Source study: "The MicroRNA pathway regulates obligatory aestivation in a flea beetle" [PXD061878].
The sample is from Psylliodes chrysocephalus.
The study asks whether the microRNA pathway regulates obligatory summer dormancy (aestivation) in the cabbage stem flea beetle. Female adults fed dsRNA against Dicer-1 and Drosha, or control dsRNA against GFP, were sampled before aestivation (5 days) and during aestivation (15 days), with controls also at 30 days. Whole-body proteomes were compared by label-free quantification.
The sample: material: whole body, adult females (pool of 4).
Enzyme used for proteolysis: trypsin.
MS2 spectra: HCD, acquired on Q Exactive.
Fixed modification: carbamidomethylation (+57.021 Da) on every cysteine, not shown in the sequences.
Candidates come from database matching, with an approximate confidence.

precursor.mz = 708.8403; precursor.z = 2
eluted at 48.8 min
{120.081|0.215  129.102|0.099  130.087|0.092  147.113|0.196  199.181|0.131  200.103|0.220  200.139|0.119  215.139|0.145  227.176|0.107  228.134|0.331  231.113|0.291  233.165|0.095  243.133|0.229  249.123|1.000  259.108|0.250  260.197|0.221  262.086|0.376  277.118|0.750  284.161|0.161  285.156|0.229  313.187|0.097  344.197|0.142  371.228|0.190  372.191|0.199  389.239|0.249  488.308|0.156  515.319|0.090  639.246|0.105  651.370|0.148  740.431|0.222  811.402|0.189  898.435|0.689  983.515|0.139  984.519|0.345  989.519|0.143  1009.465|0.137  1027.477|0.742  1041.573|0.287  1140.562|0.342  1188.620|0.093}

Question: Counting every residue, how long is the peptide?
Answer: Peptide length = 11 residues.

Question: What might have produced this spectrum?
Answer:
1) EFIESCYVELK (99%)

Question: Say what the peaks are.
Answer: 249.123: a2, 277.118: b2, 1027.477: y8, 898.435: y7, 1140.562: y9, 259.108: b2-H2O, 389.239: y3, 243.133: IE internal, 260.197: y2, 120.081: imm F, 372.191: b3-H2O, 147.113: y1, 371.228: y3-H2O, 811.402: y6, 488.308: y4, 651.370: y5, 215.139: IE-CO internal, 1009.465: y8-H2O, 129.102: y1-H2O, 130.087: y1-NH3

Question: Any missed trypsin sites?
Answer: Missed cleavages: none.